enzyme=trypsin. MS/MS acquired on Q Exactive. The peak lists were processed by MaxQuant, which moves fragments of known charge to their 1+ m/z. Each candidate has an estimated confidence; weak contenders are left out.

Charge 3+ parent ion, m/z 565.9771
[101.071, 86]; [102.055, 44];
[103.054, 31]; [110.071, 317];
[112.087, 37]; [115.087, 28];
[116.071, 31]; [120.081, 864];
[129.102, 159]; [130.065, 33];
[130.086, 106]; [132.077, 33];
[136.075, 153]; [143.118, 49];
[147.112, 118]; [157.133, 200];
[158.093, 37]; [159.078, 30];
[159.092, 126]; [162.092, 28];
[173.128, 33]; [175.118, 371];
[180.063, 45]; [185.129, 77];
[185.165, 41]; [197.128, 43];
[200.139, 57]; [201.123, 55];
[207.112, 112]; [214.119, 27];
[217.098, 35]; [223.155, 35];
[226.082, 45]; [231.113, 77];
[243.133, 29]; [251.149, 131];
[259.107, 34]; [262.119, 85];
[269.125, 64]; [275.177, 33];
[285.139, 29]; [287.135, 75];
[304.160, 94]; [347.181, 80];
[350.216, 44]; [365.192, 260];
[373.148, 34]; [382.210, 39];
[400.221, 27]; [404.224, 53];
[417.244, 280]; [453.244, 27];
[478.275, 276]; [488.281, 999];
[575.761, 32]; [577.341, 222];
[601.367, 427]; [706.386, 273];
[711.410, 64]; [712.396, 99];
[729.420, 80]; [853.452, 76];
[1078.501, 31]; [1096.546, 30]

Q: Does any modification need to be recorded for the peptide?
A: No, there is none to report.

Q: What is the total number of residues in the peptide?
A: 14 residues in total.

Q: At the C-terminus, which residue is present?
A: It is arginine (R).

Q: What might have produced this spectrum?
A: NLHLVEFNQLALER
ID confidence: 99%

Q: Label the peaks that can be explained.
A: 175.118: y1, 304.160: y2, 417.244: y3, 488.281: y4, 601.367: y5, 729.420: y6, 365.192: b3, 478.275: b4, 577.341: b5, 706.386: b6, 853.452: b7, 158.093: y1-NH3, 287.135: y2-NH3, 400.221: y3-NH3, 711.410: y6-H2O, 712.396: y6-NH3, 347.181: b3-H2O, 200.139: a2, 157.133: internal LA-CO, 185.129: internal LA, 223.155: internal LH-CO, 243.133: internal LE, 251.149: internal LH, 262.119: internal FN, 350.216: internal HLV, 101.071: imm(Q), 102.055: imm(E), 110.071: imm(H), 112.087: imm(R-NH3), 120.081: imm(F)

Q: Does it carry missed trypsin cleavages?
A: There are none.

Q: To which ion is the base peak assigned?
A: Assignment for m/z 488.281: y4, i.e. the last 4 residues (ALER), charge 1+.

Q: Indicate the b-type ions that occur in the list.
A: b3, b4, b5, b6 and b7.